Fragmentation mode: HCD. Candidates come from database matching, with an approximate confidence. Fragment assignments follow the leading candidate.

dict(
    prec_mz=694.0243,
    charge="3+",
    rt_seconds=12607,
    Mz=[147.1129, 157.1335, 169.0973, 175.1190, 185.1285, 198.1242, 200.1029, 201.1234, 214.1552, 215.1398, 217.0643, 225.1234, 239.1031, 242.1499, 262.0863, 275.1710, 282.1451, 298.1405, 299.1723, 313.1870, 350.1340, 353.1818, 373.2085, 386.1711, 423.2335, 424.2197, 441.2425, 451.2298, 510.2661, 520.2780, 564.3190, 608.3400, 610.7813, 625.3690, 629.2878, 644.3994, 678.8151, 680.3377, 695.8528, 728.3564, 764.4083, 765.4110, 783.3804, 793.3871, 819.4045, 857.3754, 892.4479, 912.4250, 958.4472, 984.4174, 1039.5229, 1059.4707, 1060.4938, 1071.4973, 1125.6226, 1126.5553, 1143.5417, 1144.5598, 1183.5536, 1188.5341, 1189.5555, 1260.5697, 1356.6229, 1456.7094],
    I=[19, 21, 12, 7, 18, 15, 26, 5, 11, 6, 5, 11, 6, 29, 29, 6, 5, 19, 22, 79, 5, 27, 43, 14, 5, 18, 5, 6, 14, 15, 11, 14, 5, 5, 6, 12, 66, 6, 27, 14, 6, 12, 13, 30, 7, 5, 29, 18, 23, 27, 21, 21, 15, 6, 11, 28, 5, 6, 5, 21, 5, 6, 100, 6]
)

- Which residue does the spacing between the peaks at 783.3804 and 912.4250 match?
  The spacing comes out at 129.0446. That corresponds to glutamate (E), residue mass 129.0426.

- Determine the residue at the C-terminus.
  It is lysine (K).

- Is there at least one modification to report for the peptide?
  Yes: carbamidomethylation on C13.

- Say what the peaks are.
    1356.6229 y11+
  313.1870 b3+
  678.8151 y11++
  373.2085 y3+
  242.1499 int. QL
  200.1029 int. AQ
  299.1723 int. QAV
  1188.5341 y9+
  157.1335 a2+
  298.1405 int. PAE
  147.1129 y1+
  185.1285 b2+
  912.4250 y7+
  608.3400 b6-NH3+
  510.2661 y4+
  728.3564 y12++
  783.3804 y6+
  169.0973 int. PA
  214.1552 int. QL-CO
  441.2425 int. AQLQ
  625.3690 b6+

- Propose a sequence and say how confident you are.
  LAQLQAVPAEFEC(+57.02)IHPEK - confident, 99%

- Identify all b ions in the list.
  b2, b3 and b6.